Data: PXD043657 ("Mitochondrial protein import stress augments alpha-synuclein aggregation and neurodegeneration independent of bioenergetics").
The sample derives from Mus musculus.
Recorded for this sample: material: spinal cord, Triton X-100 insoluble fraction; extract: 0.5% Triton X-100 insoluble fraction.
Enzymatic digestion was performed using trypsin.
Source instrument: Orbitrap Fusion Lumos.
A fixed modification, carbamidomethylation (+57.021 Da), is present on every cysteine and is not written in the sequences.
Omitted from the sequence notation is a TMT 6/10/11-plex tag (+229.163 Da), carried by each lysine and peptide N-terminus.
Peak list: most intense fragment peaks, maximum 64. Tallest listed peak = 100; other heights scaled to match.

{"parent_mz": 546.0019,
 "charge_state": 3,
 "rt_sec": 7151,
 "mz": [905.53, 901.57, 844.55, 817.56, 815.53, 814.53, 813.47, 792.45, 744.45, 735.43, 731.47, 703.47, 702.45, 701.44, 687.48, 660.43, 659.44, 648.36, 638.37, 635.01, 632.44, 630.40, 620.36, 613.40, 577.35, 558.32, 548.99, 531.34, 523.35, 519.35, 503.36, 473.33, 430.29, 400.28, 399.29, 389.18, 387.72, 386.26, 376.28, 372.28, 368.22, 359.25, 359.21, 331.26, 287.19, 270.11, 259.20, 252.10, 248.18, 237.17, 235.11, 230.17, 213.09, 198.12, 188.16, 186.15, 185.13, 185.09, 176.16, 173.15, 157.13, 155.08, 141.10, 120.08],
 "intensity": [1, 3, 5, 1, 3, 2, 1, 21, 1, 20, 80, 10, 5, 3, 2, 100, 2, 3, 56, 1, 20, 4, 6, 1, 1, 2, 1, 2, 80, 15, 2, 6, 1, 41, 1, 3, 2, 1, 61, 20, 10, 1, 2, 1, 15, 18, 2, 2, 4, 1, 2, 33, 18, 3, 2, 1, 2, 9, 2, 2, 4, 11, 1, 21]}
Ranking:
* GIFLAIGPDFK [0.99]
Modified residues: only the fixed ones; Error: +2.3 ppm; Matched intensity: 90%; Bonds covered: 9 of 10; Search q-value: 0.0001; Source protein: Glycerophosphocholine cholinephosphodiesterase ENPP6 (Enpp6, Q8BGN3)
Annotated peaks: {"376.28": "y_1", "523.35": "y_2", "638.37": "y_3", "735.43": "y_4", "368.22": "y_4^2+", "792.45": "y_5", "905.53": "y_6", "287.19": "b_1", "400.28": "b_2", "660.43": "b_4", "731.47": "b_5", "844.55": "b_6", "901.57": "b_7", "359.25": "y_1-17", "620.36": "y_3-18", "359.21": "y_4-18^2+", "387.72": "y_5-18^2+", "259.20": "a_1", "372.28": "a_2", "519.35": "a_3", "632.44": "a_4", "703.47": "a_5", "155.08": "int(GP)", "157.13": "int(LA-28)", "185.09": "int(PD-28)", "185.13": "int(LA)", "213.09": "int(PD)", "270.11": "int(GPD)", "120.08": "Imm-F", "230.17": "cleaved tag"}